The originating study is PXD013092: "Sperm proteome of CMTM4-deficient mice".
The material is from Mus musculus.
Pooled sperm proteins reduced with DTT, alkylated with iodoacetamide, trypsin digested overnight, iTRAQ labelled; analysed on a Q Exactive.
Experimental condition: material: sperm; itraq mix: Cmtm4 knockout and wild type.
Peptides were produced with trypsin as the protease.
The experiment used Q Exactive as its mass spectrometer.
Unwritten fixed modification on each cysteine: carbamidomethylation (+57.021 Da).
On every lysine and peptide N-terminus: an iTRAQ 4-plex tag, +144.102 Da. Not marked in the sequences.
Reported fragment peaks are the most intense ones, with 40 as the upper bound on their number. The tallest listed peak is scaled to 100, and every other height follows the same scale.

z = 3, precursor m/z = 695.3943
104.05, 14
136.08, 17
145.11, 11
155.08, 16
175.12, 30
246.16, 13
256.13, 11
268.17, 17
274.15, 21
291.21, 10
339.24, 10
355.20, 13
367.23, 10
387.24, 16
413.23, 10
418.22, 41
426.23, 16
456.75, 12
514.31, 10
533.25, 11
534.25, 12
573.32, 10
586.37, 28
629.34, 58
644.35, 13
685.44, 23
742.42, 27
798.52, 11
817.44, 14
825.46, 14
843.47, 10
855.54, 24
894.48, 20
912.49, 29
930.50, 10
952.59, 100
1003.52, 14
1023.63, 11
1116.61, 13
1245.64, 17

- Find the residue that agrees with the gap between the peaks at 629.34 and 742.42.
  Peak-to-peak difference 113.08; matches leucine or isoleucine (L/I), residue mass 113.08.

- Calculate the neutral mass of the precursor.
  The expression (m/z − 1.00728) × 3 evaluates to 2083.161 Da.

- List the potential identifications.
  LQQDLTSMAPGLVIQAVR - almost certain

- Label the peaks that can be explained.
  104.05 Imm-M, 145.11 tag ion, 155.08 int(PG), 175.12 y1, 268.17 int(PGL), 367.23 int(PGLV), 514.31 b3, 586.37 y5, 629.34 b4, 685.44 y6, 742.42 b5, 798.52 y7, 825.46 b6-H2O, 843.47 b6, 855.54 y8, 912.49 b7-H2O, 930.50 b7, 952.59 y9, 1023.63 y10

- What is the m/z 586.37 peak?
  Peak m/z 586.37 -> y5: the last 5 residues (IQAVR), charge 1+.

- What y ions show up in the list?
  y1, y5, y6, y7, y8, y9 and y10.